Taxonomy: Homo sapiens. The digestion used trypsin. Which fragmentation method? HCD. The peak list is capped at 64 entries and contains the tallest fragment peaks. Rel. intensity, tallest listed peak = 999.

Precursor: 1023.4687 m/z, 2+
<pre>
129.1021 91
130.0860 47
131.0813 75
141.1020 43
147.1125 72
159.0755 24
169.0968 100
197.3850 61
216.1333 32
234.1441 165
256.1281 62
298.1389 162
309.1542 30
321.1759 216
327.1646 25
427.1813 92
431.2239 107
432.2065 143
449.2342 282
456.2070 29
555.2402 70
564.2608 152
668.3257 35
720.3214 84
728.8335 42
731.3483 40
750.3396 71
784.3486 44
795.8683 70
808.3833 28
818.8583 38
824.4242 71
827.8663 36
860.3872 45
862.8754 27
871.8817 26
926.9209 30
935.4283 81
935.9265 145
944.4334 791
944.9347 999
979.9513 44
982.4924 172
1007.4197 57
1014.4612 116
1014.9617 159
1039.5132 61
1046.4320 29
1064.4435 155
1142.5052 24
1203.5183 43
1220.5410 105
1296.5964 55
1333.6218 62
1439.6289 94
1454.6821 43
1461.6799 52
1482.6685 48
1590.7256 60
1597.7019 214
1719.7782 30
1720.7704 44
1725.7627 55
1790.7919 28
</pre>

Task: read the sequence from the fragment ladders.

The precursor, m/z 1023.4687 with charge state 2+, has neutral mass 2044.923 Da.

y series, C-terminal end first, starting from the mass of water plus a proton (19.018):
y1 147.1125: +128.0947 = K
y2 234.1441: +87.0316 = S
y3 321.1759: +87.0318 = S
y4 449.2342: +128.0583 = Q
y5 564.2608: +115.0266 = D
y6 750.3396: +186.0788 = W
y8 1007.4197: +257.0801 = perhaps C(+57.02) + P (order unknown)
y9 1064.4435: +57.0238 = G
y10 1220.5410: +156.0975 = R
y11 1333.6218: +113.0808 = L/I
y12 1461.6799: +128.0581 = Q
y13 1590.7256: +129.0457 = E
y14 1719.7782: +129.0526 = E
Spacing between the final y ion and MH+: 326.15 = a gap that this step does not resolve

b series, N-terminal end first, starting from the mass of a proton (1.007):
b2 159.0755: +158.0682 = perhaps A + S, or G + T (order unknown)
b3 256.1281: +97.0526 = P
b4 327.1646: +71.0365 = A
b5 456.2070: +129.0424 = E
b? 982.4924: +526.2854 = a gap that this step does not resolve
b? 1039.5132: +57.0208 = G
b? 1296.5964: +257.0832 = perhaps C(+57.02) + P, or E + Q (order unknown)
b? 1482.6685: +186.0721 = W
b? 1597.7019: +115.0334 = D
b? 1725.7627: +128.0608 = Q
(MH+ - H2O) less the final b ion: 302.16 = a gap that this step does not resolve

Together the steps give <gap 158.0682>PAEEQLRG<gap 257.0832>WDQSSK, with each open stretch written as its mass. Any L could be I.

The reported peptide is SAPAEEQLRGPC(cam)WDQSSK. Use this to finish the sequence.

The gap of 158.0682 is SA, calculated 158.069.
The gap of 257.0832 is PC(cam), calculated 257.083.
Its calculated mass is 2044.927 Da, and the precursor gives 2044.923.

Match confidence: very high
Labelled peaks: 147.1125 is y1 | 234.1441 is y2 | 321.1759 is y3 | 449.2342 is y4 | 564.2608 is y5 | 750.3396 is y6 | 1007.4197 is y8 | 1064.4435 is y9 | 1220.5410 is y10 | 1333.6218 is y11 | 1461.6799 is y12 | 731.3483 is y12^2 | 1590.7256 is y13 | 795.8683 is y13^2 | 1719.7782 is y14 | 860.3872 is y14^2 | 1790.7919 is y15 | 944.4334 is y16^2 | 979.9513 is y17^2 | 159.0755 is b2 | 256.1281 is b3 | 327.1646 is b4 | 456.2070 is b5 | 982.4924 is b9 | 1039.5132 is b10 | 1296.5964 is b12 | 1482.6685 is b13 | 1597.7019 is b14 | 1725.7627 is b15 | 129.1021 is y1-18 | 130.0860 is y1-17 | 216.1333 is y2-18 | 431.2239 is y4-18 | 432.2065 is y4-17 | 1046.4320 is y9-18 | 1203.5183 is y10-17 | 935.4283 is y16-18^2 | 935.9265 is y16-17^2 | 309.1542 is b4-18 | 808.3833 is b8-18 | 131.0813 is a2 | 1454.6821 is a13 | 1014.4612 is precursor-18^2 | 1014.9617 is precursor-17^2 | 141.1020 is internal-AP-28 | 169.0968 is internal-AP | 298.1389 is internal-PAE | 427.1813 is internal-PAEE | 555.2402 is internal-PAEEQ | 668.3257 is internal-PAEEQL | 944.9347 is y16^2+i | 1720.7704 is y14+i